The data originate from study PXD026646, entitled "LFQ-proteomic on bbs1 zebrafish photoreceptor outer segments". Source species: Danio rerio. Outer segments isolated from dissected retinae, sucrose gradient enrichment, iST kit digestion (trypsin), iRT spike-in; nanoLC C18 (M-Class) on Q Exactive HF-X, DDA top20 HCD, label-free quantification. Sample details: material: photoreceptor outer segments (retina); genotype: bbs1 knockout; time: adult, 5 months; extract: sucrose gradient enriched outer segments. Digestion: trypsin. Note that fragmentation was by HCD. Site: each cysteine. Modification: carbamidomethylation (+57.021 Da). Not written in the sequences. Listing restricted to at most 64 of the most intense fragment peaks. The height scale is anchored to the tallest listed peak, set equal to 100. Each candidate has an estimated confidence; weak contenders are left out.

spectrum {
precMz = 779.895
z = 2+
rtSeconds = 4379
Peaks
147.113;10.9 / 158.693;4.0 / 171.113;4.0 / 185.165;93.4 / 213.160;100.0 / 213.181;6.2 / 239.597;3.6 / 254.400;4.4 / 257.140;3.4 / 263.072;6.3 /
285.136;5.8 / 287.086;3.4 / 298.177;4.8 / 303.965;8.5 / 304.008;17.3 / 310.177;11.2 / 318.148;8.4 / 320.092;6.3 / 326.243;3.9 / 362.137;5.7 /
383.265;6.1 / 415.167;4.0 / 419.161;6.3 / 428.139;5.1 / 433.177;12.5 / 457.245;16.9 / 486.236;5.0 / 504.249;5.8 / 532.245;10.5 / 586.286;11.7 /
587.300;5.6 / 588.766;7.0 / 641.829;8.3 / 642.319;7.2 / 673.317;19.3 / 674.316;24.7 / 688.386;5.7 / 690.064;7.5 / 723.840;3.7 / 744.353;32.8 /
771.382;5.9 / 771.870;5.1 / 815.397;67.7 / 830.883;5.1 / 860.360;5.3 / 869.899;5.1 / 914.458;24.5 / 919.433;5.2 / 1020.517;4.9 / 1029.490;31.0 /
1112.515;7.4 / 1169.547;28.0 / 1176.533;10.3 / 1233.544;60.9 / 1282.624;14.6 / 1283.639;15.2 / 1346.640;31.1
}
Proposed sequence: IVIGM[+15.9949]DVAASEFYK [0.99]
Molecular formula: C71H111N15O22S | Bond coverage: 12 of 13 | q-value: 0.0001 | Protein match: phosphopyruvate hydratase (eno1a, Q6IQP5) | Organism: Danio rerio | Measured neutral mass: 1557.775 Da
Peak labels: 213.16: b2 | 185.17: a2 | 815.40: y7 | 1233.54: y11 | 744.35: y6 | 1346.64: y12 | 1029.49: y9 | 1169.55: y11-CH4SO | 914.46: y8 | 673.32: y5 | 457.25: y3 | 1282.62: y12-CH4SO | 433.18: internal IGM[+15.9949]D | 586.29: y4 | 310.18: y2 | 147.11: y1 | 1176.53: y10 | 318.15: internal IGM[+15.9949] | 588.77: y10^2+ | 263.07: internal M[+15.9949]D | 419.16: internal GM[+15.9949]DV | 320.09: internal GM[+15.9949]D | 383.27: b4 | 771.38: precursor-NH3^2+ | 362.14: internal M[+15.9949]DV | 171.11: internal IG | 326.24: b3